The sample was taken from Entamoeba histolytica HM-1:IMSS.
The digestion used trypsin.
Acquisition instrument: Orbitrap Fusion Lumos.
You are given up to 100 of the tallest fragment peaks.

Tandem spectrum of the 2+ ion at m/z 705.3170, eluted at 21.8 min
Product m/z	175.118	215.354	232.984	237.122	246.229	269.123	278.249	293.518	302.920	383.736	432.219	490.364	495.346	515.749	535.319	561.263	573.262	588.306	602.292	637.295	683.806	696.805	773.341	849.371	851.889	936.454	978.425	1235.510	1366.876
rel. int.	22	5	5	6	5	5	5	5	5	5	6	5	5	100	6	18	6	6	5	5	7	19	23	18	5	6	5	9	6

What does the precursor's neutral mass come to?
Computed: 1408.619 Da. Method: (m/z − 1.00728) × 2.

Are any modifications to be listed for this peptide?
No, none.

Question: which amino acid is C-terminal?
R, arginine.

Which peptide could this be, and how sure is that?
1. YTDTRPDEQER (confidence 99%)

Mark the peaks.
y1 (175.12) | a2 (237.12) | y3 (432.22) | y8(2+) (515.75) | y4 (561.26) | y9(2+) (573.26) | b5 (637.30) | precursor-NH3(2+) (696.81) | y6 (773.34) | b7 (849.37) | b8 (978.43) | b10 (1235.51)

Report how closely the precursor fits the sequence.
Compared with the calculated m/z (705.3182), the error amounts to -1.7 ppm.

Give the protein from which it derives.
Elongation factor 2 (EHI_166810, B1N306), residues 56 to 66 (other genes whose proteins hold it: 2).